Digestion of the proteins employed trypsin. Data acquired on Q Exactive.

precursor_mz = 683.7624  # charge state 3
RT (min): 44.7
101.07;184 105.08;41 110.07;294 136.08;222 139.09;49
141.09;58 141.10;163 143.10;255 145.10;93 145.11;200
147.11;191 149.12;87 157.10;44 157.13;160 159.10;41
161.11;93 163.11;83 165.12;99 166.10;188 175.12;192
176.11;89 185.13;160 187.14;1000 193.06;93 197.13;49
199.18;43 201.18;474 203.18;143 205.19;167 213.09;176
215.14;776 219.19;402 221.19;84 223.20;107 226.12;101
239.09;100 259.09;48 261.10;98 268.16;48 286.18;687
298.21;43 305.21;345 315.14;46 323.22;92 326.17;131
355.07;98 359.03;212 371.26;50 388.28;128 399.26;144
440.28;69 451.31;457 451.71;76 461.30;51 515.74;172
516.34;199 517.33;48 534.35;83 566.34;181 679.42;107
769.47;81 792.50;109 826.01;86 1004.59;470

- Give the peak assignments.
  a(2) (187.14); b(2)-H2O (197.13); b(2) (215.14); b(3)-H2O (268.16); b(3) (286.18); internal IAI (298.21); intact tag (305.21); internal PDL (326.17); a(4) (371.26); b(4) (399.26); y(1) (451.31); y(2) (566.34); y(3) (679.42); y(8)(2+) (769.47); y(4) (792.50); y(9)(2+) (826.01); y(6) (1004.59)

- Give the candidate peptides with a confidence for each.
  TIAILTK[iTRAQ8plex]PDLIDK[iTRAQ8plex] (prob. 99%)

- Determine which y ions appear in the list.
  y1, y2, y3, y4, y6, y8 and y9.